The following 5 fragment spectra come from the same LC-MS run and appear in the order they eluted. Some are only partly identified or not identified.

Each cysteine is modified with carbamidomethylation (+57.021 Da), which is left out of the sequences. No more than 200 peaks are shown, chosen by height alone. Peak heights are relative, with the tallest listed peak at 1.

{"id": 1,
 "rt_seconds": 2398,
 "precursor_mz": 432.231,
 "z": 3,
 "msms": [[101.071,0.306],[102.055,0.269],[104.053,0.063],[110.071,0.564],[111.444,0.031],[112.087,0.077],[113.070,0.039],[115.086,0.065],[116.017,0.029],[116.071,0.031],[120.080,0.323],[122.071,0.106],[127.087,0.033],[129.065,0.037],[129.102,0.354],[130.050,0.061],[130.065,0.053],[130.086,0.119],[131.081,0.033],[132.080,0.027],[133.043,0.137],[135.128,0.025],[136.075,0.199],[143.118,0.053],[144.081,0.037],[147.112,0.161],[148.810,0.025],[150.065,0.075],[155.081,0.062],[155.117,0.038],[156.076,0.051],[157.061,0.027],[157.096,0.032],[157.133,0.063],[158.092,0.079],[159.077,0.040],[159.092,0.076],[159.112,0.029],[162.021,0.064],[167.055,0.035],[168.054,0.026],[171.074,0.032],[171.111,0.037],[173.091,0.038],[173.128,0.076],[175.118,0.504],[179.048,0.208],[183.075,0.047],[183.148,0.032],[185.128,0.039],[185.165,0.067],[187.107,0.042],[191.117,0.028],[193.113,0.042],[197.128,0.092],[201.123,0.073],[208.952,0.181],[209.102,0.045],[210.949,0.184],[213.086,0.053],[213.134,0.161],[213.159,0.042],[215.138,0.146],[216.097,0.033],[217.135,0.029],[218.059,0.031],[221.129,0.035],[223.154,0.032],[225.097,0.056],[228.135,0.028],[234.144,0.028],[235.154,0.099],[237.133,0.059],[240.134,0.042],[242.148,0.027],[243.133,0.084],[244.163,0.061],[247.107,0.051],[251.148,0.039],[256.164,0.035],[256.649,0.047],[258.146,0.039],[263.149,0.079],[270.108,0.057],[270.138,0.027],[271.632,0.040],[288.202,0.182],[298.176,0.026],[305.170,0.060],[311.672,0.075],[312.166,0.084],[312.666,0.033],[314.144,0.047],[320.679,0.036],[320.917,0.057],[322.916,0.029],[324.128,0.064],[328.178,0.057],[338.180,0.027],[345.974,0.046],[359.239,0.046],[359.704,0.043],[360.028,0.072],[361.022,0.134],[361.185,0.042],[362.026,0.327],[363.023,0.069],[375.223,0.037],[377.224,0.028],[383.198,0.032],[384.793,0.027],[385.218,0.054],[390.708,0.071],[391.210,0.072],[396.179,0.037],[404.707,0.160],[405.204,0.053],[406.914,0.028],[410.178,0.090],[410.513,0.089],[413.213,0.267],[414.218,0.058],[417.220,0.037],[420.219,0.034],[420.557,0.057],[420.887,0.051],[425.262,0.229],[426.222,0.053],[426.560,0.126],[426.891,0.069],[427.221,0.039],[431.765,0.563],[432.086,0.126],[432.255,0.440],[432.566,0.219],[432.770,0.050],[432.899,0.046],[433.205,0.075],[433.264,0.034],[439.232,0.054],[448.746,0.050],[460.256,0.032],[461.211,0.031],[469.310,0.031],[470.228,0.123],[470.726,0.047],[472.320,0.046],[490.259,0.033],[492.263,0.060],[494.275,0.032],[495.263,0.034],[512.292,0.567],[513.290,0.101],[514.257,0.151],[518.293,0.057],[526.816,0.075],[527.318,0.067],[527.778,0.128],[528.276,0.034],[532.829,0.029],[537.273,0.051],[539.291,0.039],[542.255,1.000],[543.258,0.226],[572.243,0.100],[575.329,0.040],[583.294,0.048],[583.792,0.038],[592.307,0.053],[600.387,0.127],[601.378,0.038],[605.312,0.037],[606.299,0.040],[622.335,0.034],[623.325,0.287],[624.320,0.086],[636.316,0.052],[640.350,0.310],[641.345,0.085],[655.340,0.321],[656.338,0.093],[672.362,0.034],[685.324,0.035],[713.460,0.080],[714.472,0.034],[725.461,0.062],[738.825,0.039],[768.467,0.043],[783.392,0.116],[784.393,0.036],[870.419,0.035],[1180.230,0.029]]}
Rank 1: [Formyl]-REVEIQSHLR (80%)
Neutral mass: 1293.671 Da
Ion assignments: 101.071 imm. Q, 102.055 imm. E, 110.071 imm. H, 112.087 imm. R-NH3, 158.092 y1-NH3, 175.118 y1, 213.134 y3++, 215.138 int. EI-CO, 216.097 int. QS, 223.154 int. HL-CO, 225.097 int. SH, 242.148 int. IQ, 243.133 int. EI, 251.148 int. HL, 256.649 y4++, 271.632 b4++, 288.202 y2, 311.672 y5-H2O++, 312.166 y5-NH3++, 312.666 y5-NH3++ isotope, 314.144 b2, 320.679 y5++, 338.180 int. SHL, 377.224 y6++, 383.198 b6-H2O++, 385.218 a3, 413.213 b3, 414.218 b3 isotope, 425.262 y3, 426.560 prec-NH3+++, 426.891 prec-NH3+++ isotope, 427.221 prec-NH3+++ 2nd isotope, 495.263 y4-NH3, 512.292 y4, 513.290 y4 isotope, 514.257 a4, 542.255 b4, 543.258 b4 isotope, 622.335 y5-H2O, 623.325 y5-NH3, 640.350 y5, 655.340 b5, 656.338 b5 isotope, 783.392 b6, 784.393 b6 isotope

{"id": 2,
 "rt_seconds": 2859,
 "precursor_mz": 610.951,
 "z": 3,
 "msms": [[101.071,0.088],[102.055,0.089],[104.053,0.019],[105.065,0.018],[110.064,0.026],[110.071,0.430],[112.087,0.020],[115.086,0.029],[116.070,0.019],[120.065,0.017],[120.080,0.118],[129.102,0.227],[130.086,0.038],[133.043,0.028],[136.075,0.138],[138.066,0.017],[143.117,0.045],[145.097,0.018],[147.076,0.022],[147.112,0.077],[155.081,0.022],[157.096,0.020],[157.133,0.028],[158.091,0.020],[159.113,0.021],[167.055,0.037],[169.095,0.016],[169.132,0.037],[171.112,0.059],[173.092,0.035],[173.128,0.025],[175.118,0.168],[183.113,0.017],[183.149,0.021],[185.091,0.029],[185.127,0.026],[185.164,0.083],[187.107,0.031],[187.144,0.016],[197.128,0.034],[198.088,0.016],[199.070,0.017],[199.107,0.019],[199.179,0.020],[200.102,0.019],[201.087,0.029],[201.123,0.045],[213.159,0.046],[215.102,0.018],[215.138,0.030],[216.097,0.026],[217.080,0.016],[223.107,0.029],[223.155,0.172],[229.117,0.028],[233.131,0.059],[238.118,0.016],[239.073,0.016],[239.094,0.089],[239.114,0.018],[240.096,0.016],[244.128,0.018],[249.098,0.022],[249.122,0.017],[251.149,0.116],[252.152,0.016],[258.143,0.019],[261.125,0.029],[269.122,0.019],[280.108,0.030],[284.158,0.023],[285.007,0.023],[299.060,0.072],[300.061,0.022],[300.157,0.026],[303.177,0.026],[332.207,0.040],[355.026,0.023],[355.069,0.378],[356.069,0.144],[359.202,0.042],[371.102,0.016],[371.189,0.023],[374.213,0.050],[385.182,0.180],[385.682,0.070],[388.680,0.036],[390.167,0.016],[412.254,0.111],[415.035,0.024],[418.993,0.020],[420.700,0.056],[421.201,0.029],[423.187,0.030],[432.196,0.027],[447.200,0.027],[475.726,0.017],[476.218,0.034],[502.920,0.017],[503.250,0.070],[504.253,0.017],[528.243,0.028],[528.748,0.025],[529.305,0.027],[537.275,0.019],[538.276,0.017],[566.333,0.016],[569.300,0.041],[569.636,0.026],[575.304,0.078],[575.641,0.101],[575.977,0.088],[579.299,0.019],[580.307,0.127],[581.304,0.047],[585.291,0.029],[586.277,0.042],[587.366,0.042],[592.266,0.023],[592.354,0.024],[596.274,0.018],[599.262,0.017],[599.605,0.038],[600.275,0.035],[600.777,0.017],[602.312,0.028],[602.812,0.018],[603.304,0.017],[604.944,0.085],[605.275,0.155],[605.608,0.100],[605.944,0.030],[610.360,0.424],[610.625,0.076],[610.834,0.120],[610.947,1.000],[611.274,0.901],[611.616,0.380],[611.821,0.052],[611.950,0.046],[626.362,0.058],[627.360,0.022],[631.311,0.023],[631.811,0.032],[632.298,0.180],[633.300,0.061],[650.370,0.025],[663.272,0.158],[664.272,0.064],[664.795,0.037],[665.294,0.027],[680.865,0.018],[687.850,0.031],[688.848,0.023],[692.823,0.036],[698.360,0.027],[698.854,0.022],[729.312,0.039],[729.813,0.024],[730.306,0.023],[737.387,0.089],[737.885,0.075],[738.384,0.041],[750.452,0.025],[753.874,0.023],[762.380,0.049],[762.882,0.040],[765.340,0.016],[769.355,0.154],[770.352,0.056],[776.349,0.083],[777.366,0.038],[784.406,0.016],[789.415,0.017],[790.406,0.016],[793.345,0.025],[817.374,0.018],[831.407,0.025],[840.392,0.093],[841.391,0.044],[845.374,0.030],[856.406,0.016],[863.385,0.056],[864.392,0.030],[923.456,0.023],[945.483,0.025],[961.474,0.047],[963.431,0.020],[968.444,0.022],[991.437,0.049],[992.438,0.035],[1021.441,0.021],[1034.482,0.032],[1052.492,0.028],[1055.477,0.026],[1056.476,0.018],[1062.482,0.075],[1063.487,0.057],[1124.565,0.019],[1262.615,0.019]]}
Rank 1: [Formyl]-RFDSELSQAHEEAQR (35%)
Neutral mass: 1829.831 Da
Ion assignments: 101.071 imm. Q, 102.055 imm. E, 110.071 imm. H, 112.087 imm. R-NH3, 120.080 imm. F, 158.091 y1-NH3, 173.092 int. EA-CO, 173.128 int. LS-CO, 175.118 y1, 183.113 int. LS-H2O, 198.088 int. SQ-H2O, 199.070 int. SE-H2O, 200.102 int. QA, 201.087 int. EA, 201.123 int. LS, 216.097 int. SQ, 217.080 int. SE, 303.177 y2, 374.213 y3, 385.182 y6++, 385.682 y6++ isotope, 388.680 b6++, 420.700 y7++, 421.201 y7++ isotope, 423.187 b7-H2O++, 432.196 b7++, 447.200 b3, 475.726 y8-H2O++, 476.218 y8-NH3++, 503.250 y4, 504.253 y4 isotope, 528.243 y9++, 528.748 y9++ isotope, 600.275 b10++, 600.777 b10++ isotope, 604.944 prec-H2O+++, 605.275 prec-NH3+++, 605.608 prec-NH3+++ isotope, 605.944 prec-NH3+++ 2nd isotope, 610.947 prec+++, 632.298 y5, 633.300 y5 isotope, 663.272 b5, 664.272 b5 isotope, 664.795 b11++, 665.294 b11++ isotope, 692.823 y12++, 729.312 b12++, 729.813 b12++ isotope, 769.355 y6, 770.352 y6 isotope, 776.349 b6, 840.392 y7, 841.391 y7 isotope, 845.374 b7-H2O, 863.385 b7, 864.392 b7 isotope, 968.444 y8, 991.437 b8, 992.438 b8 isotope, 1034.482 a9, 1055.477 y9, 1056.476 y9 isotope, 1062.482 b9, 1063.487 b9 isotope

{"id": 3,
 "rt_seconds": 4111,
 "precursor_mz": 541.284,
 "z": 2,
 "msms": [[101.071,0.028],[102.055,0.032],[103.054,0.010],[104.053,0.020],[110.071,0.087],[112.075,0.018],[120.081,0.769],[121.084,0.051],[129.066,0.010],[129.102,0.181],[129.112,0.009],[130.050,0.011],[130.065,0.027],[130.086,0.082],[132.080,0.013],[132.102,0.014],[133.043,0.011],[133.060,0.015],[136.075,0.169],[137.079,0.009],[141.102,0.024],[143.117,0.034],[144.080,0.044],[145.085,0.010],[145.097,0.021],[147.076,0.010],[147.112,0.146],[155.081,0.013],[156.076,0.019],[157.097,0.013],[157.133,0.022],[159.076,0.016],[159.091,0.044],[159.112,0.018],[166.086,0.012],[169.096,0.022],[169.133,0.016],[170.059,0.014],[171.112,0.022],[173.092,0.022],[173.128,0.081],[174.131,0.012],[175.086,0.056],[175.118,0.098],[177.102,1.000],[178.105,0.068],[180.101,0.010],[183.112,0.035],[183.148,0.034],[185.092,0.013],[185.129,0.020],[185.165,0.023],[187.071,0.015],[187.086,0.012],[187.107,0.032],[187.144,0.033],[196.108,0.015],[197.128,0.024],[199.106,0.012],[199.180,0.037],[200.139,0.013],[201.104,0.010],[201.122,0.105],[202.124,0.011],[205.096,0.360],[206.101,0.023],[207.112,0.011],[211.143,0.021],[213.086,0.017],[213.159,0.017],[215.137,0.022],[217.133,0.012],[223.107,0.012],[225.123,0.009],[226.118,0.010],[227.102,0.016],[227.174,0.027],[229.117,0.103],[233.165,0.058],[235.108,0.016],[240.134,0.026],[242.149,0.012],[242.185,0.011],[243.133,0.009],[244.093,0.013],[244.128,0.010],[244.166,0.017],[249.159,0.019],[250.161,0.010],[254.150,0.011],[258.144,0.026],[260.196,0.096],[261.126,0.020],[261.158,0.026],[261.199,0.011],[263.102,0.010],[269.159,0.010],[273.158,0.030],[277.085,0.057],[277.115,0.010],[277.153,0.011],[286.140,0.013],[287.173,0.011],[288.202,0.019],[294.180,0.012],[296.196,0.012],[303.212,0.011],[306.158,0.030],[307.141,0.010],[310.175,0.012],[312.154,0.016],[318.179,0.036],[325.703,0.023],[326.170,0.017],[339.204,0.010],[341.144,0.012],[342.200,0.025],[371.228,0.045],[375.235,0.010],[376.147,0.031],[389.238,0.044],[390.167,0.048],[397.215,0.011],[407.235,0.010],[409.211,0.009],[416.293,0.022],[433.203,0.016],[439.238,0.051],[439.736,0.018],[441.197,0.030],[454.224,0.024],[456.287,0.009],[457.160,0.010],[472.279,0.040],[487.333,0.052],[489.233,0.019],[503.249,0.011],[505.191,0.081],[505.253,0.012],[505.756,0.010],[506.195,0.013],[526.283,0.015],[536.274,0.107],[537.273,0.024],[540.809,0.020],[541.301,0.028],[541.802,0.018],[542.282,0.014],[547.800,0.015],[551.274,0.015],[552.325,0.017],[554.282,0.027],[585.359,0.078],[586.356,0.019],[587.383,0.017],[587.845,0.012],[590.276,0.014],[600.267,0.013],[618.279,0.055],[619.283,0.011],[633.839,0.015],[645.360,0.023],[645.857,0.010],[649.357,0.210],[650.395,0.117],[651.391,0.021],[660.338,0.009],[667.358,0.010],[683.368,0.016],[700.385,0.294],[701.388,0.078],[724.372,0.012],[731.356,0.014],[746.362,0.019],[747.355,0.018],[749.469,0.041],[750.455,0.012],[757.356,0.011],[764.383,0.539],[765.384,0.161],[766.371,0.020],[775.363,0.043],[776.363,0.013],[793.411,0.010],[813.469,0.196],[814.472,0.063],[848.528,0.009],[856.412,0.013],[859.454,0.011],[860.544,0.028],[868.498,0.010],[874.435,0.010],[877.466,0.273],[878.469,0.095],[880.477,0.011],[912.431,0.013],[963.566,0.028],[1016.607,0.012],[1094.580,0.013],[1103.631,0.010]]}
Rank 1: GFIDLM[Oxidation]ELK (99%)
Monoisotopic mass: 1080.5525 Da; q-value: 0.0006; Neutral mass: 1080.553 Da
Ion assignments: 102.055 imm. E, 104.053 imm. M, 120.081 imm. F, 121.084 imm. F isotope, 129.102 y1-H2O, 130.086 y1-NH3, 147.112 y1, 177.102 a2, 178.105 a2 isotope, 187.086 b2-H2O, 201.122 int. ID-CO, 202.124 int. ID-CO isotope, 205.096 b2, 206.101 b2 isotope, 215.137 int. EL-CO, 225.123 int. EL-H2O, 229.117 int. ID, 233.165 int. FI-CO, 242.185 y2-H2O, 243.133 int. EL, 260.196 y2, 261.126 int. LM[Oxidation], 261.158 int. FI, 261.199 y2 isotope, 277.085 int. M[Oxidation]E, 318.179 b3, 342.200 int. IDL, 371.228 y3-H2O, 389.238 y3, 390.167 int. LM[Oxidation]E, 407.235 y7-CH4SO++, 433.203 b4, 439.238 y7++, 472.279 y4-CH4SO, 489.233 int. IDLM[Oxidation], 503.249 int. LM[Oxidation]EL, 505.191 int. DLM[Oxidation]E, 506.195 int. DLM[Oxidation]E isotope, 536.274 y4, 537.273 y4 isotope, 585.359 y5-CH4SO, 649.357 y5, 700.385 y6-CH4SO, 701.388 y6-CH4SO isotope, 747.355 y6-NH3, 764.383 y6, 765.384 y6 isotope, 813.469 y7-CH4SO, 814.472 y7-CH4SO isotope, 859.454 y7-H2O, 877.466 y7, 878.469 y7 isotope

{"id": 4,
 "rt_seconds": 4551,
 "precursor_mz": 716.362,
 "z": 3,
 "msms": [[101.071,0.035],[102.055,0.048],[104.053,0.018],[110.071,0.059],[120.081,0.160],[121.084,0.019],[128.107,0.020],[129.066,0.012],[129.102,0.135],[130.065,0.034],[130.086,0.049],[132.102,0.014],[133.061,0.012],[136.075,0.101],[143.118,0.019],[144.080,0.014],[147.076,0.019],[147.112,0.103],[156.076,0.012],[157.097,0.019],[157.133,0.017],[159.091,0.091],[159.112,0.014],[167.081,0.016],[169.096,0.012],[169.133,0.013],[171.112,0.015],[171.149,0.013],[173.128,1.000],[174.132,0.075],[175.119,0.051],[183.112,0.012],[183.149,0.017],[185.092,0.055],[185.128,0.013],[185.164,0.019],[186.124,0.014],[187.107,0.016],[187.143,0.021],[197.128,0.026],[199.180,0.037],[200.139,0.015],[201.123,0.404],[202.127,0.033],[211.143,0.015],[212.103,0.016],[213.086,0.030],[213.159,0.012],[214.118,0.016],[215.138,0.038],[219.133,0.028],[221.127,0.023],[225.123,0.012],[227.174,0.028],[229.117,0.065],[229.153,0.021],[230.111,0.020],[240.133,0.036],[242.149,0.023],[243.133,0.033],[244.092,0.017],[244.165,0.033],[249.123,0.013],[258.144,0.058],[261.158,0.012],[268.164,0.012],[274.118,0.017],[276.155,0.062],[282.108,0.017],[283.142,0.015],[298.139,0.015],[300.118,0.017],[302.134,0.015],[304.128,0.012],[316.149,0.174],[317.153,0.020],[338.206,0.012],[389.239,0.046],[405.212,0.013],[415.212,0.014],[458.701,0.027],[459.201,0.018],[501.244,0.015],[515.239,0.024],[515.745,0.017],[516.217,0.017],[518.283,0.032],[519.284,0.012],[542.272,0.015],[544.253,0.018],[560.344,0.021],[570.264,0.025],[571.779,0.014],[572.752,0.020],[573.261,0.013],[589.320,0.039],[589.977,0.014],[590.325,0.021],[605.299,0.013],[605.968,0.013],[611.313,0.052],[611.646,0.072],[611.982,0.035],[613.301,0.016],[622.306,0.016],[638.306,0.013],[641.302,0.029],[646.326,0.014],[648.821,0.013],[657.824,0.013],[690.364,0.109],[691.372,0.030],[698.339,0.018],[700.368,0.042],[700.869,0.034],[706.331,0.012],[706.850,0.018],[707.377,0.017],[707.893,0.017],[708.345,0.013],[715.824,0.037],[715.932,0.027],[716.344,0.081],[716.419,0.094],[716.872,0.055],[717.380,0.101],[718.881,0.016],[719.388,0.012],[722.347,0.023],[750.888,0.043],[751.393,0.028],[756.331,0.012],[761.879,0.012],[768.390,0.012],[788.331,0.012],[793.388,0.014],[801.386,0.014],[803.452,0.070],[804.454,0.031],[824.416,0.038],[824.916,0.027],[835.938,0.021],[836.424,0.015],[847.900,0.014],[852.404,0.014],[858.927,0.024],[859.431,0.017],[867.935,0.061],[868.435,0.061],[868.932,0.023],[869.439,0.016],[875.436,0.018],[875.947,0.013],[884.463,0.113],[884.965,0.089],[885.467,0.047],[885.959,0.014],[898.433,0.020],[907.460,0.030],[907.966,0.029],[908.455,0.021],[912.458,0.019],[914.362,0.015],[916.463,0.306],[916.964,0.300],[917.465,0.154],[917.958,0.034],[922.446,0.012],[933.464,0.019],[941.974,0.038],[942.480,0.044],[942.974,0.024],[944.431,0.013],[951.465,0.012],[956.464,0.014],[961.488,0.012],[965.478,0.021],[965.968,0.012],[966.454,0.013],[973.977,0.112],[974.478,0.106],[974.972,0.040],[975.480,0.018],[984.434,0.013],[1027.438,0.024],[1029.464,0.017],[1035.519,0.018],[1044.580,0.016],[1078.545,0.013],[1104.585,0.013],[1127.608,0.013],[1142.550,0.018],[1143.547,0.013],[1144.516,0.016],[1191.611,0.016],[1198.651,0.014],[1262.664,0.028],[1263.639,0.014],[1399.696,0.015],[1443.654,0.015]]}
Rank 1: SLDPSFTHAM[Oxidation]QLLTAEIEK (99%)
Monoisotopic mass: 2146.0616 Da; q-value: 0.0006; Source protein: KH domain-containing, RNA-binding, signal transduction-associated protein 1 (KHDRBS1, Q07666); Protein's organism: Homo sapiens; Neutral mass: 2146.064 Da
Ion assignments: 101.071 imm. Q, 102.055 imm. E, 104.053 imm. M, 110.071 imm. H, 120.081 imm. F, 121.084 imm. F isotope, 129.102 y1-H2O, 130.086 y1-NH3, 147.112 y1, 157.097 int. PS-CO, 167.081 int. PS-H2O, 173.128 a2, 174.132 a2 isotope, 183.112 b2-H2O, 185.092 int. PS, 187.143 int. LT-CO, 197.128 int. LT-H2O, 199.180 int. LL-CO, 201.123 b2, 202.127 b2 isotope, 213.086 int. DP, 215.138 int. LT, 221.127 int. FT-CO, 225.123 int. EI-H2O, 227.174 int. LL, 229.117 int. LD, 242.149 int. QL, 243.133 int. EI, 249.123 int. FT, 258.144 y2-H2O, 276.155 y2, 282.108 int. DPS-H2O, 298.139 b3-H2O, 300.118 int. DPS, 302.134 int. TAE, 316.149 b3, 317.153 b3 isotope, 389.239 y3, 518.283 y4, 519.284 y4 isotope, 570.264 int. PSFTH, 589.320 y5, 590.325 y5 isotope, 611.313 y16+++, 611.646 y16+++ isotope, 611.982 y16+++ 2nd isotope, 641.302 int. PSFTHA, 690.364 y6, 691.372 y6 isotope, 700.368 y12++, 700.869 y12++ isotope, 750.888 y13++, 751.393 y13++ isotope, 803.452 y7, 804.454 y7 isotope, 824.416 y14++, 824.916 y14++ isotope, 835.938 y15-CH4SO++, 858.927 y15-H2O++, 859.431 y15-H2O++ isotope, 867.935 y15++, 868.435 y15++ isotope, 868.932 y15++ 2nd isotope, 869.439 y15++ 3rd isotope, 884.463 y16-CH4SO++, 884.965 y16-CH4SO++ isotope, 885.467 y16-CH4SO++ 2nd isotope, 907.460 y16-H2O++, 907.966 y16-H2O++ isotope, 916.463 y16++, 916.964 y16++ isotope, 917.465 y16++ 2nd isotope, 941.974 y17-CH4SO++, 942.480 y17-CH4SO++ isotope, 942.974 y17-CH4SO++ 2nd isotope, 973.977 y17++, 974.478 y17++ isotope, 974.972 y17++ 2nd isotope, 975.480 y17++ 3rd isotope, 1262.664 y11

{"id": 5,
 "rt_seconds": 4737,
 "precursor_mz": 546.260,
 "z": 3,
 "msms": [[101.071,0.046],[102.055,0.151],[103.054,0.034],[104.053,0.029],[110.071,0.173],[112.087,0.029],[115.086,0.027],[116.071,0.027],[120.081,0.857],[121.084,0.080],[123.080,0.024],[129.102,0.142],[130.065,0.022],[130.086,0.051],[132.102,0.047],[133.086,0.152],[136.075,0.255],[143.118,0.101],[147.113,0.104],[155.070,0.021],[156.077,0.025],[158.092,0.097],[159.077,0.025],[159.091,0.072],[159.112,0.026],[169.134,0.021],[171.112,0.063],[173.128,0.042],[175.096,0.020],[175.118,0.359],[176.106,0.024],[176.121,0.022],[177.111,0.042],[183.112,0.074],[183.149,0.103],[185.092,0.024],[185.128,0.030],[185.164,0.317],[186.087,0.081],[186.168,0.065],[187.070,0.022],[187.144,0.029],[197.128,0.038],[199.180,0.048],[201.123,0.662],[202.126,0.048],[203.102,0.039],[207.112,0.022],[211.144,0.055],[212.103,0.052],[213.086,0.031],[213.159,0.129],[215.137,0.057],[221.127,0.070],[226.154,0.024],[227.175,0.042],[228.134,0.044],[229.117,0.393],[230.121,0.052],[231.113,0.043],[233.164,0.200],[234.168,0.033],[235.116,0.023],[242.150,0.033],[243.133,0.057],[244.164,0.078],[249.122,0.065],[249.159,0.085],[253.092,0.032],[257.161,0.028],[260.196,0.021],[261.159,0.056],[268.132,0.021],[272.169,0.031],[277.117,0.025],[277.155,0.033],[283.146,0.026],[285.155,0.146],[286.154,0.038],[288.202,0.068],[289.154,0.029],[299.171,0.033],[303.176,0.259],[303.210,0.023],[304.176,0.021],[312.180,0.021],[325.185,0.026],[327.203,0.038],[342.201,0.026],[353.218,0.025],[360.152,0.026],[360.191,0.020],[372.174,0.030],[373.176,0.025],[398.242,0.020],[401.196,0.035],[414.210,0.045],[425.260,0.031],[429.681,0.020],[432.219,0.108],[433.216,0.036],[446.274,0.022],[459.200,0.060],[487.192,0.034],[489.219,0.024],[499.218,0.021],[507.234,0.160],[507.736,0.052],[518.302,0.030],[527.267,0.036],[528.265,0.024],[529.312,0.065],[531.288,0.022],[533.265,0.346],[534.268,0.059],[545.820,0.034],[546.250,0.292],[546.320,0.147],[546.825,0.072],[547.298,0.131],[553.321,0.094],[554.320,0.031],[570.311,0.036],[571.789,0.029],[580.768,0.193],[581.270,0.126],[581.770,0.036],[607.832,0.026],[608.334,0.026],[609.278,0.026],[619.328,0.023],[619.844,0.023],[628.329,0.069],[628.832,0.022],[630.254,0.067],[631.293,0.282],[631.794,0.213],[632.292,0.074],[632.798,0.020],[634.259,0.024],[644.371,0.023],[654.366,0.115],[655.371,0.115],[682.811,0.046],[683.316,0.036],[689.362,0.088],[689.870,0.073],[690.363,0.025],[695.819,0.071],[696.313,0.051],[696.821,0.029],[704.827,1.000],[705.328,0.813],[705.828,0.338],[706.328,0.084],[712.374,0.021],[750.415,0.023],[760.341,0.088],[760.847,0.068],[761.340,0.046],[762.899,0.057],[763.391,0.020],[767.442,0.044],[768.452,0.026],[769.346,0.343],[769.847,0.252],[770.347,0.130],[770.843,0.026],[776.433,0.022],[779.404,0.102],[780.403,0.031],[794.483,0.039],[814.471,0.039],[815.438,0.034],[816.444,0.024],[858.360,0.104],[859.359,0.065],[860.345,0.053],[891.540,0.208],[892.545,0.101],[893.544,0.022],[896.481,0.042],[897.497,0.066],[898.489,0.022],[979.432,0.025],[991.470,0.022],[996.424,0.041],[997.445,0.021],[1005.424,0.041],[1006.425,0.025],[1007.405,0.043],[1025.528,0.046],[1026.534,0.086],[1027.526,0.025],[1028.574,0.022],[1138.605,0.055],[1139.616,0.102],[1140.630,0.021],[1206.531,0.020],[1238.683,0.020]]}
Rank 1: VEFTFPDFVTEGAR + a sodium ion in place of a proton (+21.982 Da) (site open) (90%)
Source protein: Aurora kinase A (AURKA, O14965); Protein's organism: Homo sapiens; Neutral mass: 1635.758 Da
Ion assignments: 102.055 imm. E, 112.087 imm. R-NH3, 120.081 imm. F, 121.084 imm. F isotope, 158.092 y1-NH3, 159.077 int. EG-CO, 175.118 y1, 176.121 y1 isotope, 187.070 int. EG, 201.123 a2, 202.126 a2 isotope, 221.127 int. FT-CO, 229.117 b2, 230.121 b2 isotope, 231.113 int. FT-H2O, 249.122 int. FT, 277.117 int. EF, 303.176 y3, 414.210 y4-H2O, 432.219 y4, 507.234 y9++, 507.736 y9++ isotope, 533.265 y5, 534.268 y5 isotope, 580.768 y10++, 581.270 y10++ isotope, 581.770 y10++ 2nd isotope, 631.293 y11++, 631.794 y11++ isotope, 632.292 y11++ 2nd isotope, 632.798 y11++ 3rd isotope, 695.819 y12-H2O++, 704.827 y12++, 705.328 y12++ isotope, 705.828 y12++ 2nd isotope, 706.328 y12++ 3rd isotope, 760.341 y13-H2O++, 760.847 y13-H2O++ isotope, 769.346 y13++, 769.847 y13++ isotope, 770.347 y13++ 2nd isotope, 770.843 y13++ 3rd isotope, 779.404 y7, 780.403 y7 isotope, 858.360 b7, 859.359 b7 isotope, 1005.424 b8, 1006.425 b8 isotope

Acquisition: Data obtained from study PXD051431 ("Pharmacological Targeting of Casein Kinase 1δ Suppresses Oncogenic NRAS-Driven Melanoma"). Sample source (organism): Homo sapiens. The study asks how oncogenic NRAS Q61 mutants are stabilised in melanoma and identifies CK1δ and the deubiquitinase USP46 as regulators. Tandem affinity purification coupled to mass spectrometry was used to find interactors of FLAG-S-tagged NRAS Q61R and USP46, compared with an empty vector control, in melanoma cells. Conditions of this sample: material: cells; treatment: bait: FLAG-S-USP46; extract: tandem affinity purification (anti-FLAG then S-protein). Proteins were subjected to digestion with trypsin. Which instrument and fragmentation? Q Exactive and HCD.